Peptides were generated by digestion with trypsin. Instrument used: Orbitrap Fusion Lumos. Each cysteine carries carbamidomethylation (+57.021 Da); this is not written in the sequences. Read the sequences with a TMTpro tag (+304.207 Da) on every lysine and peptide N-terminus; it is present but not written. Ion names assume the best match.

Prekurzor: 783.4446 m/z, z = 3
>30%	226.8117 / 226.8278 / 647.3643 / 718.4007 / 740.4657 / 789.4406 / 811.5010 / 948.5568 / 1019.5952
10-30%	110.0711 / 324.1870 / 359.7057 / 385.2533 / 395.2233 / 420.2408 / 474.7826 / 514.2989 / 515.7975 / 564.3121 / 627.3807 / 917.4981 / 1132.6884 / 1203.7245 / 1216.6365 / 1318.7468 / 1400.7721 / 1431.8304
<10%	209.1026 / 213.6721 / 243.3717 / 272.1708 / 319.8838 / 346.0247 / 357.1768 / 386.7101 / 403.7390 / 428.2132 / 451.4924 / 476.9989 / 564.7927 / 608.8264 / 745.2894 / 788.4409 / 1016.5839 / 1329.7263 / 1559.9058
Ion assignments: y2 = 272.1708; y3 = 385.2533; y4 = 514.2989; y5 = 627.3807; y6 = 740.4657; y7 = 811.5010; y8 = 948.5568; y8²⁺ = 474.7826; y9 = 1019.5952; y10 = 1132.6884; y11 = 1203.7245; y12 = 1318.7468; y13 = 1431.8304; y14 = 1559.9058; b1 = 420.2408; b3 = 647.3643; b4 = 718.4007; b5 = 789.4406; b6 = 917.4981; b9 = 1216.6365; b10 = 1329.7263; b11 = 1400.7721; internal AH = 209.1026; internal QLD = 357.1768; internal AQLD = 428.2132; imm H = 110.0711
Possible sequences:
* DLNAAQLDALAHALLEIPR	high, 99%
PTMs: only the fixed ones; Theoretical neutral mass: 2347.3184 Da; Mass error: -2.8 ppm; Share of listed intensity explained: 63%; Measured neutral mass: 2347.312 Da; Residues the ladder does not order: L2-N3, P18-R19